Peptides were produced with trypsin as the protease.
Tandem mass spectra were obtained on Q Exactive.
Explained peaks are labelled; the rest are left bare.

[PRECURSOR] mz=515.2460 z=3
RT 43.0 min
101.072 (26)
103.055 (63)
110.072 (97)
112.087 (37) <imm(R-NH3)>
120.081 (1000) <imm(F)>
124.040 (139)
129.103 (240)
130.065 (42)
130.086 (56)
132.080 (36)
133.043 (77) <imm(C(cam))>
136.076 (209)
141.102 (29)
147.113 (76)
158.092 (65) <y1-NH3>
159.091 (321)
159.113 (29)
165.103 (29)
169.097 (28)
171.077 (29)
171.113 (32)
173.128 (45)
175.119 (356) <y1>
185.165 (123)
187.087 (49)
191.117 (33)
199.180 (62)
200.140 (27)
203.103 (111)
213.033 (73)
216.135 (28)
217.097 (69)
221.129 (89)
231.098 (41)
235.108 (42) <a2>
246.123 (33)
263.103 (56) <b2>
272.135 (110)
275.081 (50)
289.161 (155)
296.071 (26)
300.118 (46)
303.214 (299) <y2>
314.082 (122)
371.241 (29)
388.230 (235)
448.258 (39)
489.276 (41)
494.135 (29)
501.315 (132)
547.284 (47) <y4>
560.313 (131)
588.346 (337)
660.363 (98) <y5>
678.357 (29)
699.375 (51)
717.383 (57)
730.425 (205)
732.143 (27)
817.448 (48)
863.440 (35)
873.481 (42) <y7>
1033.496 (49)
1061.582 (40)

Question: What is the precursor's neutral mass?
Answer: The expression (m/z − 1.00728) × 3 evaluates to 1542.716 Da.

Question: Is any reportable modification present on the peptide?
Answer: The answer is yes: carbamidomethylation on C5.

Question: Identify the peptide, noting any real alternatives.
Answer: FDTFC(cam)NVLEDKR
Estimated probability: 0.99

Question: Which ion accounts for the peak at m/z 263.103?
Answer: The ion b2 accounts for m/z 263.103: the first 2 residues (FD), charge 1+.